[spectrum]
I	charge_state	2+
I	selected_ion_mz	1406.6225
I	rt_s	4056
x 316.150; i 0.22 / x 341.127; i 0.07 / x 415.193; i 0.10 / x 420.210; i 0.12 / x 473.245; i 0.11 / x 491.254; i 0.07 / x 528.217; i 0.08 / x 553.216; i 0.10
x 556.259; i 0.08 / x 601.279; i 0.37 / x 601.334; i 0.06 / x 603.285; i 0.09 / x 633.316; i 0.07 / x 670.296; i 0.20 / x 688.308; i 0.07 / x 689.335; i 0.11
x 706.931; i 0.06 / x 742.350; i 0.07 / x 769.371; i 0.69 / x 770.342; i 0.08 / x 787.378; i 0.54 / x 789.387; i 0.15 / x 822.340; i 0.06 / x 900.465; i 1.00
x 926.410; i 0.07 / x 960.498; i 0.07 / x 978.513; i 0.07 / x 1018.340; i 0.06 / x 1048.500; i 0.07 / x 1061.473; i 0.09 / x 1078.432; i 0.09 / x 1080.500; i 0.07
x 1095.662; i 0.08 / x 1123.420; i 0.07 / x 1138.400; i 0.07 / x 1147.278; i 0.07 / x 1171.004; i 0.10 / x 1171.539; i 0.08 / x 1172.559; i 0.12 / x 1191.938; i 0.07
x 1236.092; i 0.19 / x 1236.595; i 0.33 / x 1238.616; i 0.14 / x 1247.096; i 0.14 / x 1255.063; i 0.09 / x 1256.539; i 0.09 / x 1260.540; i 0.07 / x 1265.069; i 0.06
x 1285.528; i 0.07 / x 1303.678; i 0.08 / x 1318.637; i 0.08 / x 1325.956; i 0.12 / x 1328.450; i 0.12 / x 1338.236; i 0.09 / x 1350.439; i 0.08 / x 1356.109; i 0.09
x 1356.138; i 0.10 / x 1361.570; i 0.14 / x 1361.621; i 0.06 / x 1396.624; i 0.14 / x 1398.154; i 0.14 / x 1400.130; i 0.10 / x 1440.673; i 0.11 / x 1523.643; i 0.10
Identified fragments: {"y3-17": 316.150, "y4": 420.210, "y5": 491.254, "b5": 601.279, "b6-18": 670.296, "b6": 688.308, "b7-18": 769.371, "b7": 787.378, "b8": 900.465, "y8": 926.410, "y20^2": 1171.004, "y22-18^2": 1255.063, "y13": 1523.643}
Call: (cam)-LDSVESVLPYEYTAFDFC(cam)QASEGK - 35%

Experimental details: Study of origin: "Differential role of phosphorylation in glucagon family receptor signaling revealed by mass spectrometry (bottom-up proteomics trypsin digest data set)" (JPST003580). The sample under study is from Homo sapiens. Conditions of this sample: strain: FreeStyle 293-F; material: cells; treatment: vehicle (DMSO); time: 10 min. The peptides come from proteins digested with trypsin.